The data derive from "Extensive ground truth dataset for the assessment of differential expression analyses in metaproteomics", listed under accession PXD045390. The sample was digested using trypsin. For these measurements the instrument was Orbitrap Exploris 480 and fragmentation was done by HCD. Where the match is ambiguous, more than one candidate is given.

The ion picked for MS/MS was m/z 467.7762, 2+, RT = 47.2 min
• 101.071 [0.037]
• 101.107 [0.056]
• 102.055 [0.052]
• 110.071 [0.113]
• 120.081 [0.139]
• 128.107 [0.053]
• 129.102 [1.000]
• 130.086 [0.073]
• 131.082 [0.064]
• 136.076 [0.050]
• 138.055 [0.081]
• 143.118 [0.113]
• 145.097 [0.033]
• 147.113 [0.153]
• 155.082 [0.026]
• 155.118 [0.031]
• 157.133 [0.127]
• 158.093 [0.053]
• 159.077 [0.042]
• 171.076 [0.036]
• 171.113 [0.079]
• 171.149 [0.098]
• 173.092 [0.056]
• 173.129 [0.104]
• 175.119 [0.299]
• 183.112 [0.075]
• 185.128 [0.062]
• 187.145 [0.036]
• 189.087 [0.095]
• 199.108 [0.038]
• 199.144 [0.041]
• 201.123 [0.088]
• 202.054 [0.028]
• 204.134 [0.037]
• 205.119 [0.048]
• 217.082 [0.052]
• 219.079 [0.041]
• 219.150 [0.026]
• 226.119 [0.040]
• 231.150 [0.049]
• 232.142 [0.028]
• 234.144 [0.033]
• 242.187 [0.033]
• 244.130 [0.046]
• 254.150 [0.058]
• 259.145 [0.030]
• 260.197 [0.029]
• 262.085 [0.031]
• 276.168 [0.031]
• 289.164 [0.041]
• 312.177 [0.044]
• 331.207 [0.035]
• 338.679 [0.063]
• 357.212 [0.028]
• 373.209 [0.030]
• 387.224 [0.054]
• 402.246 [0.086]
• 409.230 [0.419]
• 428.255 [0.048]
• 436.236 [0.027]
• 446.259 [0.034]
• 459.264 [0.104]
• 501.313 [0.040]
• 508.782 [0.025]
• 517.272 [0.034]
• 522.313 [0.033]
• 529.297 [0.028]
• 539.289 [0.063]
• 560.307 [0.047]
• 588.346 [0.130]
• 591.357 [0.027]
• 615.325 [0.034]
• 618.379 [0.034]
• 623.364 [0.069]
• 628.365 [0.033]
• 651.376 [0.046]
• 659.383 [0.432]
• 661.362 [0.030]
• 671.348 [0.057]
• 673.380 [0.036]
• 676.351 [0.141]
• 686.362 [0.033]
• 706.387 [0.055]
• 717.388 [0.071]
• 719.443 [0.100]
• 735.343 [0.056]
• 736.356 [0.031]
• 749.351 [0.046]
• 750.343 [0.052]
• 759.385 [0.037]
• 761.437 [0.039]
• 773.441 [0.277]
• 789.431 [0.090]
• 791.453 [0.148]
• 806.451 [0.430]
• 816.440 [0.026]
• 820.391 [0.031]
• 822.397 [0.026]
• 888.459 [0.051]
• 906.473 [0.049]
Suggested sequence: KFASVLGGR
How sure: 99%
Mods: none
Bonds covered: 8 of 8
Residues the ladder does not order: none
Identified fragments:
ion	m/z
a1	101.107
immonium F	120.081
y1-NH3	158.093
y1	175.119
y2	232.142
b2-NH3	259.145
b2	276.168
y3	289.164
int(SVLG)	357.212
y4	402.246
p-NH3++	459.264
y5	501.313
y6	588.346
y7	659.383
y8-NH3	789.431
y8	806.451